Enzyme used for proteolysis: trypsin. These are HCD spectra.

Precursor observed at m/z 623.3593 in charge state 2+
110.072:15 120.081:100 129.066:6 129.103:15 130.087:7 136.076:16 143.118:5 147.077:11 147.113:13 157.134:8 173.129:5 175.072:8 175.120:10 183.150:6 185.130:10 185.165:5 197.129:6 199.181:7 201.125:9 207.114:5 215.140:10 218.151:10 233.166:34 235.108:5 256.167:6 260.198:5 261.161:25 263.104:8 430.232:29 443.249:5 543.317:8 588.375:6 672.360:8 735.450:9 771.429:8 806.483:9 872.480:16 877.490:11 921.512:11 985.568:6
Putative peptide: LFITVELPDAK (very high)
Theoretical neutral mass: 1244.7016 Da
Precursor mass error: +1.9 ppm
Share of listed intensity explained: 62%
Cleavages seen: 8 of 10
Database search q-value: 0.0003
Residues whose order the peaks leave open: L1-F2, P8-D9
Annotated peaks: 120.081 (imm F) | 129.103 (y1-18) | 130.087 (y1-17) | 147.113 (y1) | 197.129 (internal-IT-18) | 201.125 (y2-17) | 215.140 (internal-IT) | 218.151 (y2) | 233.166 (a2) | 261.161 (b2) | 430.232 (y4) | 543.317 (y5) | 672.360 (y6) | 771.429 (y7) | 872.480 (y8) | 985.568 (y9)